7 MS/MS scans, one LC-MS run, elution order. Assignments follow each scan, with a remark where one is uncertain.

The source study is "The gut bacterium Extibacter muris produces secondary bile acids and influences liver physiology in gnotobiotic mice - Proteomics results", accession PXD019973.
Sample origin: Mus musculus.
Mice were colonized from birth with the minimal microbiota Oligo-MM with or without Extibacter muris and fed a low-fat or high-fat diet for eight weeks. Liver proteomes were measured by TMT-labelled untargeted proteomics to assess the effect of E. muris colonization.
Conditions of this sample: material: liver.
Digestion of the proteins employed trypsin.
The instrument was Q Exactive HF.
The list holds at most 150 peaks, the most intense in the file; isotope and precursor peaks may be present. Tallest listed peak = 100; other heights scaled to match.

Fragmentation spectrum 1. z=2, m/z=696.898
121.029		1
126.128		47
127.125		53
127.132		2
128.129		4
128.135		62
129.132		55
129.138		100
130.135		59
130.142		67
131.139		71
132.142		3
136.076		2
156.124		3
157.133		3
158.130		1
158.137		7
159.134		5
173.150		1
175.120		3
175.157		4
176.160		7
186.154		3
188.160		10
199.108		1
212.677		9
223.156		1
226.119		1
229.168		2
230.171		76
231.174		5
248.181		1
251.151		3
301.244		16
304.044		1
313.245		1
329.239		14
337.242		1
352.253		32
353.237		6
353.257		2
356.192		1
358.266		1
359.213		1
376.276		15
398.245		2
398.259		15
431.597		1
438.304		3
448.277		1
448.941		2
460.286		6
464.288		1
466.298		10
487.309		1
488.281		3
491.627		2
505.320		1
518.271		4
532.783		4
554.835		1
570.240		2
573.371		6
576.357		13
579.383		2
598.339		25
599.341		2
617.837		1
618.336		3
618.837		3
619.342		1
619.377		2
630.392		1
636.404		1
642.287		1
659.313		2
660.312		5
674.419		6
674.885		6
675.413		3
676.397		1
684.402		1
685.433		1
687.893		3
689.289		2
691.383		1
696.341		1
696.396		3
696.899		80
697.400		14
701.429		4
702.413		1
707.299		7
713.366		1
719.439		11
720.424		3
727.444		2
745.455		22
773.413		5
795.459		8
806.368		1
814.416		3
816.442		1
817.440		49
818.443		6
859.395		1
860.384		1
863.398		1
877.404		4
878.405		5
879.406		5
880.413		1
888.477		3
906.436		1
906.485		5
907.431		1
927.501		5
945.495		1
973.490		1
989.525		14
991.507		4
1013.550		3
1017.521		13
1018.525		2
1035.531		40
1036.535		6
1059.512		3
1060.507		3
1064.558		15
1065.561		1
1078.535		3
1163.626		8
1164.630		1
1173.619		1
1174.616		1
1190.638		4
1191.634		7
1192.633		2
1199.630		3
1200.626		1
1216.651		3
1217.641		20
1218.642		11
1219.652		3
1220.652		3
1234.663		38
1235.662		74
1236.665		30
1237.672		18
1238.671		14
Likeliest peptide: [TMT6plex]-VHLTDAEK[TMT6plex], carrying a sodium ion in place of a proton (+21.982 Da) at an undetermined site
Estimated probability: 90%
Peak assignments: 126.128 tag reporter, 127.125 tag reporter, 127.132 tag reporter, 128.129 tag reporter, 128.135 tag reporter, 129.132 tag reporter, 129.138 tag reporter, 130.135 tag reporter, 130.142 tag reporter, 131.139 tag reporter, 132.142 tag reporter 13C, 230.171 whole tag, 231.174 whole tag 13C, 301.244 a1+, 329.239 b1+, 358.266 y1-H2O+, 376.276 y1+, 438.304 a2+, 466.298 b2+, 487.309 y2-H2O+, 505.320 y2+, 532.783 y7++, 576.357 y3+, 579.383 b3+, 687.893 precursor-H2O++, 696.899 precursor++, 697.400 precursor++ 13C, 713.366 y4+, 814.416 y5+, 817.440 b5+, 818.443 b5+ 13C, 888.477 b6+, 927.501 y6+, 989.525 a7+, 1017.521 b7+, 1018.525 b7+ 13C, 1064.558 y7+, 1065.561 y7+ 13C

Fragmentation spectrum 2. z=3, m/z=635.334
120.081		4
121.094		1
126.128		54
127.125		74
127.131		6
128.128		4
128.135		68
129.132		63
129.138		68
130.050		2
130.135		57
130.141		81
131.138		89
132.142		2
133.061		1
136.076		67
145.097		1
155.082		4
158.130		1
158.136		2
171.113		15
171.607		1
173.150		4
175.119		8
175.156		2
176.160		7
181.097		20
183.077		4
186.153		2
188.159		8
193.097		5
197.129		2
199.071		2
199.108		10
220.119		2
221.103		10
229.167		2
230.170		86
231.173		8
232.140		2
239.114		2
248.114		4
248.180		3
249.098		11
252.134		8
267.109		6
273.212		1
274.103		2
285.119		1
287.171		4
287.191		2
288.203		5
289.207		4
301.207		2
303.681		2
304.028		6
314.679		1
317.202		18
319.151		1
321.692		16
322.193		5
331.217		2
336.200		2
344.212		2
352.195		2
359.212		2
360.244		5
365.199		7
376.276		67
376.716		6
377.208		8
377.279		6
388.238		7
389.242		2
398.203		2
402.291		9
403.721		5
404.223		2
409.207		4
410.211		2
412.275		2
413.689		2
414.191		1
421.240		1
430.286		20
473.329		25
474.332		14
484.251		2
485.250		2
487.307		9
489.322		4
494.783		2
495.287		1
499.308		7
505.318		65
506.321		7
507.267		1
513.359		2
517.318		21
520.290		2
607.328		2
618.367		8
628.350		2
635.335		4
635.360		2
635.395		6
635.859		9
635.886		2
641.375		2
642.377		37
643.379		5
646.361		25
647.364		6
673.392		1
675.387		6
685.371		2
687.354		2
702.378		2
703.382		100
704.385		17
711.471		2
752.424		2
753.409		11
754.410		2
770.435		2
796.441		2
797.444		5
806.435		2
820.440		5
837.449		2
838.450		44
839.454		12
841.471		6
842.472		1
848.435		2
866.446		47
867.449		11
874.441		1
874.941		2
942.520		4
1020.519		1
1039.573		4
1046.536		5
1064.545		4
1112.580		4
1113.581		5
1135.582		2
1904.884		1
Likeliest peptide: not identified

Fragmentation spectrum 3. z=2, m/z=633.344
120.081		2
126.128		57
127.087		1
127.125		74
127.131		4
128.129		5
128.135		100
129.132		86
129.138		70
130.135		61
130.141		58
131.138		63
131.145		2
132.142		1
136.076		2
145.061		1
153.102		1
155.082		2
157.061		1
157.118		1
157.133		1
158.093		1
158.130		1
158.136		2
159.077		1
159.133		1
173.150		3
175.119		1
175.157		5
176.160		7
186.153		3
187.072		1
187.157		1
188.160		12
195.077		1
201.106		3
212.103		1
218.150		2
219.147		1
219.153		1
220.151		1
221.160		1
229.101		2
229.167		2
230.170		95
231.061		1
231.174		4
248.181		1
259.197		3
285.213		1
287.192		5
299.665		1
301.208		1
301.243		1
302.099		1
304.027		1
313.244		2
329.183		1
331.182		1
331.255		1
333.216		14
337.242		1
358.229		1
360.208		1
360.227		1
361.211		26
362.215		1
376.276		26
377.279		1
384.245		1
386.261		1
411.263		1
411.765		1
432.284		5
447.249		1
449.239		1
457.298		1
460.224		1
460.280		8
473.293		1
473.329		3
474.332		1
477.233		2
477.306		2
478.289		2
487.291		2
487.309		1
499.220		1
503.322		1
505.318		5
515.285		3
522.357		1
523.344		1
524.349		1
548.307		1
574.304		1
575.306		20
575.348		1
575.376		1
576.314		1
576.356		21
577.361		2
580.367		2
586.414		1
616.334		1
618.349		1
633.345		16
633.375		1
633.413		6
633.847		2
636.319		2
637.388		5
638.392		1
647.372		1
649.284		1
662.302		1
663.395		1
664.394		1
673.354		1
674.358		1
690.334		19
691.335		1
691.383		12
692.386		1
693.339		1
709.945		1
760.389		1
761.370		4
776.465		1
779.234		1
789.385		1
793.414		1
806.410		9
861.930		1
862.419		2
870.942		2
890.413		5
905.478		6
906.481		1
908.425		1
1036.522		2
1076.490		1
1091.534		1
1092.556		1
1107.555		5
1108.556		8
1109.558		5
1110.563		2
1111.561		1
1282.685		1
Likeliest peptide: [TMT6plex]-MVN[Deamidated]DAEK[TMT6plex]
Estimated probability: 99%
Calculated mass: 1264.6739 Da
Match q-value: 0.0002
Order not shown by the fragments: none
Peak assignments: 126.128 tag reporter, 127.125 tag reporter, 127.131 tag reporter, 128.129 tag reporter, 128.135 tag reporter, 129.132 tag reporter, 129.138 tag reporter, 130.135 tag reporter, 130.141 tag reporter, 131.138 tag reporter, 131.145 tag reporter, 132.142 tag reporter 13C, 159.077 int. DA-CO, 187.072 int. DA, 230.170 whole tag, 231.061 int. N[Deamidated]D, 231.174 whole tag 13C, 302.099 int. N[Deamidated]DA, 333.216 a1+, 361.211 b1+, 362.215 b1+ 13C, 376.276 y1+, 377.279 y1+ 13C, 432.284 a2+, 460.280 b2+, 487.309 y2-H2O+, 505.318 y2+, 575.306 b3+, 576.314 b3+ 13C, 576.356 y3+, 577.361 y3+ 13C, 633.345 precursor++, 633.847 precursor++ 13C, 690.334 b4+, 691.335 b4+ 13C, 691.383 y4+, 692.386 y4+ 13C, 761.370 b5+, 789.385 y5-NH3+, 806.410 y5+, 862.419 a6+, 890.413 b6+, 905.478 y6+, 906.481 y6+ 13C

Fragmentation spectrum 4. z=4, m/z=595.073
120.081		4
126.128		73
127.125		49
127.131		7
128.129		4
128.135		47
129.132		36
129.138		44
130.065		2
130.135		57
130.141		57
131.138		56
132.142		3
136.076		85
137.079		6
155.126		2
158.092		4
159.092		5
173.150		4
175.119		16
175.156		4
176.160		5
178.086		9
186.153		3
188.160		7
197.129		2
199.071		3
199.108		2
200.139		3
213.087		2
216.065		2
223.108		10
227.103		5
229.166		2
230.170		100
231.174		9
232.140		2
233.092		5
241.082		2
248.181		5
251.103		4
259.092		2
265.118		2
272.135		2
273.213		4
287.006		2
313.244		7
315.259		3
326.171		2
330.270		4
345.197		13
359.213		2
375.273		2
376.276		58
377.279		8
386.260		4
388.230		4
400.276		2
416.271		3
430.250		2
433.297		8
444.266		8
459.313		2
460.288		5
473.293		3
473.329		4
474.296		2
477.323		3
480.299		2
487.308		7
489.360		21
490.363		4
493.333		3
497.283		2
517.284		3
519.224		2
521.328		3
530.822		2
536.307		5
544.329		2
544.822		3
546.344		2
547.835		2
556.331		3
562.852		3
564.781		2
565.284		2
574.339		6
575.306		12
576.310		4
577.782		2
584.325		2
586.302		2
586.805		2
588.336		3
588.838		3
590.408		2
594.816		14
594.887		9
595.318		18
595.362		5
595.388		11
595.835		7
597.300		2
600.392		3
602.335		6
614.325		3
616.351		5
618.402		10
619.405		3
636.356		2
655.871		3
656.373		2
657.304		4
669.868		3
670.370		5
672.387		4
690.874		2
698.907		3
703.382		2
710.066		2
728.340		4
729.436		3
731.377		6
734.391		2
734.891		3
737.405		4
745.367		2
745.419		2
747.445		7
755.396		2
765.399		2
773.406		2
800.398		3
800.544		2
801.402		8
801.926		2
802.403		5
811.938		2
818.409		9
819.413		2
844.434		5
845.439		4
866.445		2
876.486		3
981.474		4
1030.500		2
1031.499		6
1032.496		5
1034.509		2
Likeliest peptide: YSEK[TMT6plex]EDK[TMT6plex]YEEEIK[TMT6plex]
Estimated probability: 99%
Calculated mass: 2376.2669 Da
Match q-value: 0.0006
Order not shown by the fragments: Y1-S2, E3-K4
Peak assignments: 126.128 tag reporter, 127.125 tag reporter, 127.131 tag reporter, 128.129 tag reporter, 128.135 tag reporter, 129.132 tag reporter, 129.138 tag reporter, 130.135 tag reporter, 130.141 tag reporter, 131.138 tag reporter, 132.142 tag reporter 13C, 136.076 imm Y, 137.079 imm Y 13C, 223.108 a2+, 230.170 whole tag, 231.174 whole tag 13C, 233.092 b2-H2O+, 251.103 b2+, 376.276 y1+, 377.279 y1+ 13C, 489.360 y2+, 490.363 y2+ 13C, 556.331 int. SEK[TMT6plex]-H2O, 574.339 int. SEK[TMT6plex], 584.325 int. K[TMT6plex]ED-H2O, 600.392 y3-H2O+, 602.335 int. K[TMT6plex]ED, 616.351 int. EK[TMT6plex]E, 618.402 y3+, 619.405 y3+ 13C, 636.356 int. DK[TMT6plex]Y, 669.868 b7++, 698.907 y7++, 703.382 int. SEK[TMT6plex]E, 729.436 y4-H2O+, 731.377 int. EK[TMT6plex]ED, 737.405 b4+, 747.445 y4+, 765.399 int. EDK[TMT6plex]Y, 811.938 y9-H2O++, 866.445 b5+, 876.486 y5+, 981.474 b6+

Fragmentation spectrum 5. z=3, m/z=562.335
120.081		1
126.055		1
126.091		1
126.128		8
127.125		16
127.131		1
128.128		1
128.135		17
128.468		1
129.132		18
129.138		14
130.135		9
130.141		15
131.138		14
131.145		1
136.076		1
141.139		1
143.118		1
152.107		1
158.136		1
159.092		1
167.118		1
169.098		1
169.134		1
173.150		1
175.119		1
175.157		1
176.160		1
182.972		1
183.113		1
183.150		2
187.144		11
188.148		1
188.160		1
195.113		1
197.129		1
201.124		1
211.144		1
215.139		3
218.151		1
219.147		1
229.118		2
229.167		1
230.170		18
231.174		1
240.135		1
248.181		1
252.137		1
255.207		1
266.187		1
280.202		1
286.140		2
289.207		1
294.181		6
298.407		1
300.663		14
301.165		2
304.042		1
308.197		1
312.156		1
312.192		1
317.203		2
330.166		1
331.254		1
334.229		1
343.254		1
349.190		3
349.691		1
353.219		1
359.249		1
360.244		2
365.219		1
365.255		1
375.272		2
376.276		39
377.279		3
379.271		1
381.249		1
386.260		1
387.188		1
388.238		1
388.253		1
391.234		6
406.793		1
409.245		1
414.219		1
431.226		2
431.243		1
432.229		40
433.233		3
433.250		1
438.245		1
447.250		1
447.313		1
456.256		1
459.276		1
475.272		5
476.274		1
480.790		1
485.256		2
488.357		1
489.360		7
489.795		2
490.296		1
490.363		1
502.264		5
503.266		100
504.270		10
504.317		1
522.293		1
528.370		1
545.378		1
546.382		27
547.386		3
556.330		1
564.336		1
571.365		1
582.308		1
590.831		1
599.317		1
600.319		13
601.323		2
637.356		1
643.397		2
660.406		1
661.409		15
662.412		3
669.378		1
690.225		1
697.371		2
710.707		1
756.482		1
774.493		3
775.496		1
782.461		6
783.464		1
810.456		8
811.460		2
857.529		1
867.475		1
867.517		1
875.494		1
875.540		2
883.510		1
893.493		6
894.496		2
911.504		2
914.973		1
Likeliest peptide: [TMT6plex]-SDAPPLTLDGIK[TMT6plex]
Estimated probability: 99%
Calculated mass: 1683.9813 Da
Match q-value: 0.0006
Order not shown by the fragments: none
Peak assignments: 126.128 tag reporter, 127.125 tag reporter, 127.131 tag reporter, 128.128 tag reporter, 128.135 tag reporter, 129.132 tag reporter, 129.138 tag reporter, 130.135 tag reporter, 130.141 tag reporter, 131.138 tag reporter, 131.145 tag reporter, 167.118 int. PP-CO, 169.098 int. AP, 183.150 int. PL-CO, 187.144 int. LT-CO, 188.148 int. LT-CO 13C, 195.113 int. PP, 197.129 int. LT-H2O, 201.124 int. LD-CO, 211.144 int. PL, 215.139 int. LT, 229.118 int. LD, 230.170 whole tag, 231.174 whole tag 13C, 286.140 int. LDG, 289.207 a1+, 294.181 int. PLT-H2O, 308.197 int. PPL, 312.156 int. TLD-H2O, 312.192 int. PLT, 317.203 b1+, 330.166 int. TLD, 359.249 y1-NH3+, 376.276 y1+, 377.279 y1+ 13C, 387.188 int. TLDG, 409.245 int. PPLT, 414.219 b2-H2O+, 432.229 b2+, 433.233 b2+ 13C, 475.272 a3+, 476.274 a3+ 13C, 485.256 b3-H2O+, 489.360 y2+, 490.363 y2+ 13C, 503.266 b3+, 504.270 b3+ 13C, 528.370 y3-H2O+, 546.382 y3+, 547.386 y3+ 13C, 556.330 precursor-H2O+++, 582.308 b4-H2O+, 600.319 b4+, 601.323 b4+ 13C, 637.356 int. PPLTLD, 643.397 y4-H2O+, 661.409 y4+, 662.412 y4+ 13C, 669.378 a5+, 697.371 b5+, 756.482 y5-H2O+, 774.493 y5+, 775.496 y5+ 13C, 782.461 a6+, 783.464 a6+ 13C, 810.456 b6+, 811.460 b6+ 13C, 857.529 y6-H2O+, 875.540 y6+, 883.510 a7+, 893.493 b7-H2O+, 894.496 b7-H2O+ 13C, 911.504 b7+

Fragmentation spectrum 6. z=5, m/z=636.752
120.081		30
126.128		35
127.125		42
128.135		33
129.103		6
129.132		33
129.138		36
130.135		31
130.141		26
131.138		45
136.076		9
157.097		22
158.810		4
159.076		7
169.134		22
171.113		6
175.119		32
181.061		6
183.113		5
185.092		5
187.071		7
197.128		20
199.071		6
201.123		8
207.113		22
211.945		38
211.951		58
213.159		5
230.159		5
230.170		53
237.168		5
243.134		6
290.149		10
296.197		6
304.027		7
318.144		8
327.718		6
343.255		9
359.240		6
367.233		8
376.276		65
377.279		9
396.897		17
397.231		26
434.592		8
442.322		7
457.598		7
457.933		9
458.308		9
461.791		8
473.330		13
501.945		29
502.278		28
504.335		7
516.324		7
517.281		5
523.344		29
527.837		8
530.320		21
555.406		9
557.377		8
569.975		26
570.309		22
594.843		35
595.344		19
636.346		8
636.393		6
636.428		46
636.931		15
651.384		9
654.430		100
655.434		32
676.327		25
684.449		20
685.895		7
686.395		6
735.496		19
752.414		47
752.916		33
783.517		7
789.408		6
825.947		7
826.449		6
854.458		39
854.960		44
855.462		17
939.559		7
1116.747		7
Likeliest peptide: [TMT6plex]-K[TMT6plex]TFSHELSDFGLESTTGEVPVVAIR selected as M+2
Estimated probability: 99%
Calculated mass: 3176.7123 Da
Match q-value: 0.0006
Order not shown by the fragments: K1-S4, S8-D9, L12-T16, G17-V19, A23-I24
Peak assignments: 120.081 imm F, 126.128 tag reporter, 127.125 tag reporter, 128.135 tag reporter, 129.132 tag reporter, 129.138 tag reporter, 130.135 tag reporter, 130.141 tag reporter, 131.138 tag reporter, 159.076 int. TG, 169.134 int. VP-CO, 171.113 int. GL, 175.119 y1+, 183.113 int. LS-H2O, 187.071 int. GE, 197.128 int. VP, 201.123 int. LS, 230.170 whole tag, 243.134 int. EL, 296.197 int. VPV, 327.718 y6++, 359.240 y3+, 367.233 int. PVVA, 396.897 b6+++, 397.231 b6+++ 13C, 434.592 b7+++, 458.308 y4+, 461.791 b4++, 501.945 b9+++, 502.278 b9+++ 13C, 530.320 b5++, 557.377 y5+, 569.975 b11+++, 570.309 b11+++ 13C, 594.843 b6++, 595.344 b6++ 13C, 636.346 precursor^5, 651.384 b7++, 654.430 y6+, 655.434 y6+ 13C, 685.895 b8-H2O++, 686.395 b8-H2O++ 13C, 752.414 b9++, 752.916 b9++ 13C, 825.947 b10++, 826.449 b10++ 13C, 854.458 b11++, 854.960 b11++ 13C, 855.462 b11++ 13C2, 939.559 y9+

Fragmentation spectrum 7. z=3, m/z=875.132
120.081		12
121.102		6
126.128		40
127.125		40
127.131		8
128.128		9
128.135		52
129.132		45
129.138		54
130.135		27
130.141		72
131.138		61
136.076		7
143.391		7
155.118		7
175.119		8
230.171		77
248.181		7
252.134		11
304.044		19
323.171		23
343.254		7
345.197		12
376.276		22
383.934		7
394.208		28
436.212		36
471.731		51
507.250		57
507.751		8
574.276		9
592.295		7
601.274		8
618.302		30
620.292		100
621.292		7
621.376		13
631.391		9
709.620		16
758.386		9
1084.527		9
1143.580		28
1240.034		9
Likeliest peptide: [TMT6plex]-N[Deamidated]SGMPPGAAAIAVLPVTLDTPMNR
Estimated probability: 90%
Calculated mass: 2622.3712 Da
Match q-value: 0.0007
Order not shown by the fragments: S2-M4, P5-A10, I11-L14, P15-D19, T20-N23
Peak assignments: 126.128 tag reporter, 127.125 tag reporter, 127.131 tag reporter, 128.128 tag reporter, 128.135 tag reporter, 129.132 tag reporter, 129.138 tag reporter, 130.135 tag reporter, 130.141 tag reporter, 131.138 tag reporter, 175.119 y1+, 230.171 whole tag, 252.134 int. PPG, 323.171 int. PPGA, 345.197 b1+, 394.208 int. PPGAA, 592.295 a4+, 601.274 y5-NH3+, 618.302 y5+, 620.292 b4+, 621.292 b4+ 13C, 1084.527 b10+, 1143.580 y10+